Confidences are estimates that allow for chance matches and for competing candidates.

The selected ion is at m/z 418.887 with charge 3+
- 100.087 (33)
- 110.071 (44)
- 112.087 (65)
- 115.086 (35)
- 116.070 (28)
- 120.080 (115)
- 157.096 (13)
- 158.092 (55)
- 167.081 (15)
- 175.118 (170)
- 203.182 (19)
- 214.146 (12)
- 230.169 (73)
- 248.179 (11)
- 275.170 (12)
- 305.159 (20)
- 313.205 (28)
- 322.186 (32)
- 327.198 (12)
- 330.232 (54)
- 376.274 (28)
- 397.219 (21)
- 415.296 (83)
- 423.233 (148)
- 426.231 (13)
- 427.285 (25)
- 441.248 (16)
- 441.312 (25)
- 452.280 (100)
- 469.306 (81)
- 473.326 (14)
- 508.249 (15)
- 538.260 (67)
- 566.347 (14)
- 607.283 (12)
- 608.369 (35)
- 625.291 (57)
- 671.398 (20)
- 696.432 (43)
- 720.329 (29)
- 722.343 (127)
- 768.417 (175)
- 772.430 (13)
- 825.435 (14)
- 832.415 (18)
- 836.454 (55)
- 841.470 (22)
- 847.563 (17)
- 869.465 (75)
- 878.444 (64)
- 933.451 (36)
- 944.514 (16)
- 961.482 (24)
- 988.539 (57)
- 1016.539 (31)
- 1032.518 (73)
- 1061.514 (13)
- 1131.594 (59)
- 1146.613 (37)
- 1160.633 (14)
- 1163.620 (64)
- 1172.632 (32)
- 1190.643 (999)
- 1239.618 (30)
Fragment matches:
| m/z | ion |
|---|---|
| 175.118 | y(1) |
| 322.186 | y(2) |
| 423.233 | y(3) |
| 538.260 | y(4) |
| 625.291 | y(5) |
| 722.343 | y(6) |
| 878.444 | y(7) |
| 832.415 | b(5) |
| 158.092 | y(1)-NH3 |
| 305.159 | y(2)-NH3 |
| 607.283 | y(5)-H2O |
| 469.306 | b(2)-CH4SO |
| 768.417 | b(5)-CH4SO |
| 869.465 | b(6)-CH4SO |
| 112.087 | immonium R-NH3 |
| 120.080 | immonium F |
| 230.169 | whole tag |
Top hit: [TMT6plex]-M[Oxidation]RPSDTFR
How sure: high
Not ruled out: none
Monoisotopic mass: 1253.6389 Da
Observed mass: 1253.639 Da
Stretches of unproven order: none

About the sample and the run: In terms of species, the sample is from Nematostella vectensis. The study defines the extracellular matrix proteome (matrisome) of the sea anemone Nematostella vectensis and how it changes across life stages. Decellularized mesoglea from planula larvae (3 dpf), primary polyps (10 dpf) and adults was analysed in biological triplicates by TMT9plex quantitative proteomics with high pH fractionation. Sample conditions: material: decellularized mesoglea (extracellular matrix). Enzyme: trypsin. Measurements were performed with Q Exactive as the instrument.